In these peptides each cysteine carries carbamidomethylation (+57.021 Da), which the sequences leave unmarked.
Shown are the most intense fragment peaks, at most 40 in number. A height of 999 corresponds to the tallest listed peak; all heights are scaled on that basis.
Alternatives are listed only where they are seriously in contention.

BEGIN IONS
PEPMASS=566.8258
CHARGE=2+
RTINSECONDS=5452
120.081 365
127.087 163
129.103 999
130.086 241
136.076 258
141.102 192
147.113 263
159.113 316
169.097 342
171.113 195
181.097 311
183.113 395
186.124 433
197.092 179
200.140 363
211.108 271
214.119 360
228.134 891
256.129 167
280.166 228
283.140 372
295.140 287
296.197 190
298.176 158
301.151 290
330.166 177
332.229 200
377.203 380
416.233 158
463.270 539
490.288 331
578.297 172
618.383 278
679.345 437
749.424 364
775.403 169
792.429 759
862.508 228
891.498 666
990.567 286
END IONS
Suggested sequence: INIMK(carb)LTEK
Assignment confidence: medium
Not ruled out: (carb)-INIMKLTEK (very low)
Source protein: Uteroglobin (Scgb1a1, Q06318)
Location: 75-83
Species: Mus musculus
Measured neutral mass: 1131.637 Da
Interpreted peaks (top candidate):
mz,ion
129.103,y_1-H2O
130.086,y_1-NH3
147.113,y_1
200.140,a_2
211.108,b_2-NH3
228.134,b_2
377.203,y_3
416.233,IMK(carb) internal
490.288,y_4
775.403,y_6-NH3
792.429,y_6

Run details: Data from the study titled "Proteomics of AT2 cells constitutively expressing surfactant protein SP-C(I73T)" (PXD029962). Taxonomy: Mus musculus. Recorded for this sample: strain: C57BL/6J; material: isolated lung alveolar type 2 cells; genotype: wild type (WT/CreERT). The protease used was trypsin. The mass spectrometer used was Q Exactive HF, with HCD as the fragmentation method.